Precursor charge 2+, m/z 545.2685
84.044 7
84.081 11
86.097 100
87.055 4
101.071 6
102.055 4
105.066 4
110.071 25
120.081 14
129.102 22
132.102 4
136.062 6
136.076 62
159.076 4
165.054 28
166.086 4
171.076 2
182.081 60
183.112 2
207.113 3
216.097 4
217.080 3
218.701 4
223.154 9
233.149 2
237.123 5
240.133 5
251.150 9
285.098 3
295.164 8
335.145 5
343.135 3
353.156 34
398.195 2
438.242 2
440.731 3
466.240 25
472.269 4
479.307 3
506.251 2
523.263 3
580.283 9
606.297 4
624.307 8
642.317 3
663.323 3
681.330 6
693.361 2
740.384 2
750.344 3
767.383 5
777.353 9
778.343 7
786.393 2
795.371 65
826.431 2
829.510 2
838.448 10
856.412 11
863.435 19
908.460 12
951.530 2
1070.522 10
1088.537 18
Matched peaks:
y1 +Y: 182.081
y2 +L: 295.164
b2 +SQ: 216.097
b3 +H: 353.156
b4 +I: 466.240
b5 +G: 523.263
b6 +T: 624.307
b7 +G: 681.330
b8 +N: 795.371
b8²⁺: 398.195
b9 +L: 908.460
b3-H2O: 335.145
b6-H2O: 606.297
b7-H2O: 663.323
b8-NH3: 778.343
a4: 438.242
a8: 767.383
internal-GT: 159.076
internal-HI-CO: 223.154
internal-HI: 251.150
imm(Q-NH3): 84.044
imm(L/I): 86.097
imm(N): 87.055
imm(Q): 101.071
imm(H): 110.071
imm(Y): 136.076
Call: SQHIGTGNLY
Est. probability: 99%
Other contenders: none close
Formula: C47H72N14O16
Precursor error: -2.4 ppm
Explained intensity: 66%
Bonds covered: 8 of 9
Source protein: Forkhead box protein J3 (FOXJ3, Q9UPW0)
Species: Homo sapiens
Observed mass: 1088.522 Da
Order not fixed by the main ion series: S1-Q2

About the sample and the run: The sample comes from Homo sapiens. Conditions of this sample: extract: MHC class I immunoprecipitated peptides. There was no protease digestion in this experiment. Measurements were performed with orbitrap as the instrument.